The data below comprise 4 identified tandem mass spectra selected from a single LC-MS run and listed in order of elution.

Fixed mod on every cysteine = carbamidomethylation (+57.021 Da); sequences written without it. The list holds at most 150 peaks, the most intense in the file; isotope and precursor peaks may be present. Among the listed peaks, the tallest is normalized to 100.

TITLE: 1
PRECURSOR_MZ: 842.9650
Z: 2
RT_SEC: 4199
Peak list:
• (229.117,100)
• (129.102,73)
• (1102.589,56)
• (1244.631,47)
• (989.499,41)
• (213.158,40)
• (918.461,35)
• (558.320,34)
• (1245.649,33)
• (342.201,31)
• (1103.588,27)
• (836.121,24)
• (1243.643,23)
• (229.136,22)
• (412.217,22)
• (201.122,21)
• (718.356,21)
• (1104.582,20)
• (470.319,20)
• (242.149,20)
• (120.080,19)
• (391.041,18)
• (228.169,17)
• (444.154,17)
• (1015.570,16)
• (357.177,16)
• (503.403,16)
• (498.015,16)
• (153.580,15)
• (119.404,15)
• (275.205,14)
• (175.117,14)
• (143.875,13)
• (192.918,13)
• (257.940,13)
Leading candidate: VELAGILATVCPADKK
Match probability: 0.99
Modified residues: only the fixed ones
Theoretical neutral mass: 1683.9229 Da
Taxon: Nitrospira moscoviensis
Order not fixed by the main ion series: V1-E2, A4-I6, T9-V10, P12-D14
Fragment annotation:
129.102 → y1-18
201.122 → a2
229.117 → b2
242.149 → int. LAG
275.205 → y2
342.201 → b3
412.217 → int. PADK
444.154 → int. CPAD
558.320 → y5
718.356 → y6
918.461 → y8
989.499 → y9
1102.589 → y10
1103.588 → y10 13C
1104.582 → y10 13C2

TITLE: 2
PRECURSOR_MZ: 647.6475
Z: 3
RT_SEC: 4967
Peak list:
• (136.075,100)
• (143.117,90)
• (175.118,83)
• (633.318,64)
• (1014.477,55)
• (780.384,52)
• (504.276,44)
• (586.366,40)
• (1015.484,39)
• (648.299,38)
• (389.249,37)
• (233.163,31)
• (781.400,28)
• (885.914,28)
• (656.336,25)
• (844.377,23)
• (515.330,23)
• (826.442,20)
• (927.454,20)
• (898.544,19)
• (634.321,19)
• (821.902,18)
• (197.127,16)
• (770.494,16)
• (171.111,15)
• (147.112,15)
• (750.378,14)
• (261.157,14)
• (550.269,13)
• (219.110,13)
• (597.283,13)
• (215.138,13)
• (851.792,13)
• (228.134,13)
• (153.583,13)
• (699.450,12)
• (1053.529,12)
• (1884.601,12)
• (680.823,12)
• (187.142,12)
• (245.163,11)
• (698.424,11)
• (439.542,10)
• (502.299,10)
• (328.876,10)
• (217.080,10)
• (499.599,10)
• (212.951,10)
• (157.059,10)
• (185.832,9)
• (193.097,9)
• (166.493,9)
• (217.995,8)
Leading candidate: GIELRQDSDFFEDLTR
Match probability: 0.90
Modified residues: none
Theoretical neutral mass: 1939.9276 Da
Taxon: Nitrospira moscoviensis
Order not fixed by the main ion series: G1-I2, E3-D9, L14-T15
Fragment annotation:
143.117 → a2
171.111 → b2
175.118 → y1
187.142 → int. LT-28
197.127 → int. LT-18
215.138 → int. LT
389.249 → y3
504.276 → y4
633.318 → y5
634.321 → y5 13C
780.384 → y6
885.914 → y14^2
927.454 → y7
1014.477 → b9
1015.484 → b9 13C
Likely also present: SSEVRPGETVGAALAALGVR, 3+, precursor 647.35. Ions: y5 515.330, y6 586.366, b6 656.336, y7 699.450, y10 898.544

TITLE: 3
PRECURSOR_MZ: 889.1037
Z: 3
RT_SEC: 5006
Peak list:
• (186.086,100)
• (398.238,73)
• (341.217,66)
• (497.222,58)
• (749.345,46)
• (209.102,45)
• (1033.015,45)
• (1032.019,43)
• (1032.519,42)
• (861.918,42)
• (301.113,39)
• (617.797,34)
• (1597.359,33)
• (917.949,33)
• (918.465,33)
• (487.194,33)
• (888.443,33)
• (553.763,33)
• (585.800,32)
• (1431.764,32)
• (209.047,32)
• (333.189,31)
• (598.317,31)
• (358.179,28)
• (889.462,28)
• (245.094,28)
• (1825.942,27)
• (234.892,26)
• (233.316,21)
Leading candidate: AHFAHGQPM[+15.9949]LQVEGGPVNIWFWK
Match probability: 0.90
Modified residues: oxidation on M9
Theoretical neutral mass: 2664.3060 Da
Taxon: Nitrospira moscoviensis
Order not fixed by the main ion series: A1-H2, F3-Q7, P8-M9, V12-F21, W22-K23
Fragment annotation:
209.102 → b2
333.189 → y2
341.217 → int. LQV
358.179 → int. PM[+15.9949]L
497.222 → b9^2
553.763 → b10^2
617.797 → b11^2
749.345 → b7
1431.764 → y12

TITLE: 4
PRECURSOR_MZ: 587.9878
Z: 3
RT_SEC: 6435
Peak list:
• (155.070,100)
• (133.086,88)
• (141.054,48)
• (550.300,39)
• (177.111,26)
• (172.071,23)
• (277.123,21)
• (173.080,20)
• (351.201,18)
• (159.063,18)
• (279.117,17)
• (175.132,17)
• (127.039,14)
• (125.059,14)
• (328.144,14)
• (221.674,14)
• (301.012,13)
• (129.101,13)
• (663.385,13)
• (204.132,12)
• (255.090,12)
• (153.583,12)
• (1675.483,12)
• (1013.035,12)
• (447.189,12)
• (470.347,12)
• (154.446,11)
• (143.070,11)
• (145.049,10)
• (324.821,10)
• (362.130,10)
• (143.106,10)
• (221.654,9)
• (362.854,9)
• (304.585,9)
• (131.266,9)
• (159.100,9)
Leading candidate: GNVLDM[+15.9949]AIGVIIGAAFGK
Match probability: 0.90
Modified residues: oxidation on M6
Theoretical neutral mass: 1760.9495 Da
Taxon: Nitrospira moscoviensis
Order not fixed by the main ion series: G1-N2, V3-I11, G13-A15, G17-K18
Fragment annotation:
129.101 → y1-18
172.071 → b2
204.132 → y2
351.201 → y3
550.300 → y6
663.385 → y7

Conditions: Sample from Nitrospira moscoviensis. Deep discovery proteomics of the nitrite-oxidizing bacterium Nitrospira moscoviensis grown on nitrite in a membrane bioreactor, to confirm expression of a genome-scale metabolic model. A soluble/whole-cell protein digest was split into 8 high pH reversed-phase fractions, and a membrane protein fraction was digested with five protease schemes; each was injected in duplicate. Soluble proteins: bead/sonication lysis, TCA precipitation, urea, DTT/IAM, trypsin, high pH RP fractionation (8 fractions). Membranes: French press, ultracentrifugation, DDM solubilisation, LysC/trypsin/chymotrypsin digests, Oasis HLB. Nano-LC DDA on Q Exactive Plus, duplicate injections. Conditions of this sample: run type: fraction series; strain: M-1; genome: NZ_CP011801.1; material: cells; medium: NOB mineral salts medium with nitrite; setting: membrane bioreactor, steady state; extract: soluble protein fraction, high pH reversed-phase fractionated; fraction: high pH fraction 8. Digestion: trypsin.